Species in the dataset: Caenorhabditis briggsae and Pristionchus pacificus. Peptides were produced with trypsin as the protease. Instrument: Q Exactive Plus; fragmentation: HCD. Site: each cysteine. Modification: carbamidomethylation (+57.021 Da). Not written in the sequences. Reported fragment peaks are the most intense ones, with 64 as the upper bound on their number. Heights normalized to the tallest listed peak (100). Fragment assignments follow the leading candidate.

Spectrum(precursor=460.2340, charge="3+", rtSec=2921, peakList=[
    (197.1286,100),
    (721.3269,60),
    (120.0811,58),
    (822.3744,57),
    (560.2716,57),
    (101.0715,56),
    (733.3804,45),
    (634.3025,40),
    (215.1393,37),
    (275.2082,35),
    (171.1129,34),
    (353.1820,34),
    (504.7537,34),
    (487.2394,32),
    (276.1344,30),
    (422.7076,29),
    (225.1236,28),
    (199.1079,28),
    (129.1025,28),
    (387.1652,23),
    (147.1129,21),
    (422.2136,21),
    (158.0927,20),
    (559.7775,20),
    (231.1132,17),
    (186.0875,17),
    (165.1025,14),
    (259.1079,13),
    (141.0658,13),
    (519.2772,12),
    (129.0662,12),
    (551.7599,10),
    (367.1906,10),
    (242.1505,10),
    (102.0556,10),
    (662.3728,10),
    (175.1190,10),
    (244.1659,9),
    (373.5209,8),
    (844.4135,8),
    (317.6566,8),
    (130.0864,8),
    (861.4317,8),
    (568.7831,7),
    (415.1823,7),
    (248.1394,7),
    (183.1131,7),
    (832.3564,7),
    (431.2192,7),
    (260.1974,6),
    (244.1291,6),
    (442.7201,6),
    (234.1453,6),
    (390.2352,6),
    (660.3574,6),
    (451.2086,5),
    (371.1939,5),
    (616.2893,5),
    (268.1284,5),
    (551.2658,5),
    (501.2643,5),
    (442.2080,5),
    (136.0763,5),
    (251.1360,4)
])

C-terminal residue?
Lysine, written K.

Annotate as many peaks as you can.
101.0715 (immonium Q), 102.0556 (a1+), 120.0811 (immonium F), 129.1025 (y1-H2O+), 130.0864 (y1-NH3+), 147.1129 (y1+), 215.1393 (a2+), 225.1236 (b2-H2O+), 242.1505 (int LQ), 244.1291 (int DK), 248.1394 (int QF-CO), 251.1360 (y4-H2O++), 275.2082 (y2+), 276.1344 (int QF), 317.6566 (y5++), 353.1820 (b3-H2O+), 367.1906 (y6++), 371.1939 (b3+), 390.2352 (y3+), 422.2136 (y7-H2O++), 422.7076 (y7-NH3++), 431.2192 (y7++), 501.2643 (y4-H2O+), 504.7537 (y8++), 519.2772 (y4+), 559.7775 (y9-H2O++), 560.2716 (y9-NH3++), 568.7831 (y9++), 616.2893 (y5-H2O+), 634.3025 (y5+), 733.3804 (y6+), 861.4317 (y7+)

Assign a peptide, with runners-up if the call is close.
ELQFQVDEDKK - 0.99

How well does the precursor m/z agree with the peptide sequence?
Taking 460.2331 as the calculated m/z, the error equals +1.9 ppm.